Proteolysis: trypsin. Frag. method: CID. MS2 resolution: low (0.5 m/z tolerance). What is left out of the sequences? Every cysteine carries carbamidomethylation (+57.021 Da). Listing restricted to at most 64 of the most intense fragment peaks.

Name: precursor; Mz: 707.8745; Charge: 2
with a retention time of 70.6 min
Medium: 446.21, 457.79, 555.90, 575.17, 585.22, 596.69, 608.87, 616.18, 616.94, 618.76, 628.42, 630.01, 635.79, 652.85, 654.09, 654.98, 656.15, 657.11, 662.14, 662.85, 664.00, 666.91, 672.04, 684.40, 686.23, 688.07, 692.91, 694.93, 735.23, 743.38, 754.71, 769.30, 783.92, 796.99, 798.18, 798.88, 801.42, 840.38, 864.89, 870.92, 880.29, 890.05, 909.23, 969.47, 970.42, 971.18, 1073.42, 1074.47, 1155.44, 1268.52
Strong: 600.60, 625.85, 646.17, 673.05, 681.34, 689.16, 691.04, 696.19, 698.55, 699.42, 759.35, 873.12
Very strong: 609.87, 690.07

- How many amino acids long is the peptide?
  It contains 13 residues.

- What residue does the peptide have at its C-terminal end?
  K (lysine).

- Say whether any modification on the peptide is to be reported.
  No, none to report.

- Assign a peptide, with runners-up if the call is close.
  DIIDQAIAEGELK
Certainty: firm, 99%

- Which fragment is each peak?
  y4+ at 446.21; y5+ at 575.17; b5+ at 585.22; y6+ at 646.17; b6+ at 656.15; precursor-H2O++ at 698.55; y7+ at 759.35; b7+ at 769.30; b8+ at 840.38; b9+ at 969.47; b9+ 13C at 970.42; y10+ at 1073.42; y10+ 13C at 1074.47; b11+ at 1155.44; b12+ at 1268.52

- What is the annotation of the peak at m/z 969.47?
  For m/z 969.47, the assignment is b9+: the first 9 residues (DIIDQAIAE), charge 1+.